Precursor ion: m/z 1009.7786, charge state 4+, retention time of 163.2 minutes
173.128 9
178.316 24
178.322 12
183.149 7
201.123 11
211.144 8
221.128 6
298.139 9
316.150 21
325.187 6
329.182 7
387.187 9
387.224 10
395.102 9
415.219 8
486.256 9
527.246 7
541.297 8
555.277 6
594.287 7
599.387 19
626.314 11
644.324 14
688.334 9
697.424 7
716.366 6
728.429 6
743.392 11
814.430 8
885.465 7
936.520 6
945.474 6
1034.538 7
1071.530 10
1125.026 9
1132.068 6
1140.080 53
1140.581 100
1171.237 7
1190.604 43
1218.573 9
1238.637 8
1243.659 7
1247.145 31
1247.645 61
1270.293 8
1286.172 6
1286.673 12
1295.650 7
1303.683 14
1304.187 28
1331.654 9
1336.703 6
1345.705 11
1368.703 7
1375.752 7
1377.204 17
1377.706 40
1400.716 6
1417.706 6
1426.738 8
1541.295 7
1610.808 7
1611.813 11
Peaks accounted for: 173.13 (a2) | 201.12 (b2) | 298.14 (b3-H2O) | 316.15 (b3) | 325.19 (internal PNI) | 329.18 (internal VASA) | 387.19 (internal TDVA) | 387.22 (a4) | 415.22 (b4) | 486.26 (b5) | 555.28 (b6-H2O) | 599.39 (y5) | 626.31 (b7-H2O) | 644.32 (b7) | 728.43 (y6) | 743.39 (b8) | 814.43 (b9) | 885.47 (b10) | 1071.53 (b12) | 1140.08 (y19²⁺) | 1140.58 (y19²⁺ M+1) | 1190.60 (y20²⁺) | 1238.64 (y21-NH3²⁺) | 1247.15 (y21²⁺) | 1247.65 (y21²⁺ M+1) | 1303.68 (y22²⁺) | 1304.19 (y22²⁺ M+1) | 1368.70 (y23-NH3²⁺) | 1375.75 (y11) | 1377.20 (y23²⁺) | 1377.71 (y23²⁺ M+1) | 1426.74 (y24²⁺)
Assignment: VTDVASAVAAADLVM[Oxidation]ILTPDEFQSSLYKNEIEPNIKK
Match probability: 99%
Mods: oxidation on M15 | Elemental formula: C179H291N43O60S | Intensity explained: 70% | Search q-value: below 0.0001 | Order not shown by the fragments: V1-T2, S6-A7, A11-D12, P19-L26, Y27-I31, P33-K37

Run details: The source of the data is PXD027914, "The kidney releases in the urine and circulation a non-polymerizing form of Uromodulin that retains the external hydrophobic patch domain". Peptides were produced with trypsin as the protease. Fragmentation used: HCD.